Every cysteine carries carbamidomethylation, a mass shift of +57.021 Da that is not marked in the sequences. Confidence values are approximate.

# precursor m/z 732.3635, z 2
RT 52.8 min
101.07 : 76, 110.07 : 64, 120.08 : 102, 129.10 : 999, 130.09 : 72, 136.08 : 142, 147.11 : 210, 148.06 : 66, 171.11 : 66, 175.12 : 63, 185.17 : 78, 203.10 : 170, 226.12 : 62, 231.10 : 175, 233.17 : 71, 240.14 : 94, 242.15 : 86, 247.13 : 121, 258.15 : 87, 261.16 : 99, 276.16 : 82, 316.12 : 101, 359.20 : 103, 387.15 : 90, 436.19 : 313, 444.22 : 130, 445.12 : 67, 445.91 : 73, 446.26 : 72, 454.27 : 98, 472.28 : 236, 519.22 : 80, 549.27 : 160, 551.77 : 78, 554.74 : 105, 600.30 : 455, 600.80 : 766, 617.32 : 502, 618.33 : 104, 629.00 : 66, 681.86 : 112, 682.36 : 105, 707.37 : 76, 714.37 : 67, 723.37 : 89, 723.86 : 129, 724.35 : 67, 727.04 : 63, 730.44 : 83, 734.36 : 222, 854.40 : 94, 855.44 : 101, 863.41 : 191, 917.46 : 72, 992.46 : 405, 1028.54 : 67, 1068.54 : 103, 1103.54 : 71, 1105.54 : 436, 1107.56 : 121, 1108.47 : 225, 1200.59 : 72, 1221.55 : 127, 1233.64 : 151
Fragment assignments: 147.11 (y1), 276.16 (y2), 436.19 (y3), 549.27 (y4), 863.41 (y6), 992.46 (y7), 1105.54 (y8), 1233.64 (y9), 617.32 (y9++), 231.10 (b2), 359.20 (b3), 472.28 (b4), 1028.54 (b8), 129.10 (y1-H2O), 130.09 (y1-NH3), 258.15 (y2-H2O), 454.27 (b4-H2O), 203.10 (a2), 723.37 (p-H2O++), 723.86 (p-NH3++), 101.07 (immonium Q)
What it could be: {"TEKLEQWLCEK": "99%"}
Formula: C64H102N16O21S; Theoretical neutral mass: 1462.7126 Da; Backbone bonds with an ion: 8 of 10; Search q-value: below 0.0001; From protein: Alpha-lactalbumin (LALBA, P00709); Protein positions: 131-141; Measured neutral mass: 1462.712 Da

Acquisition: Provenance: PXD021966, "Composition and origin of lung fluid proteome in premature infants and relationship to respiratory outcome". This sample is of Homo sapiens origin. Recorded for this sample: material: tracheal aspirate; clinical group: intubated premature infant with lung injury. Peptides were generated by digestion with trypsin. Instrument: Q Exactive (fragmentation by HCD).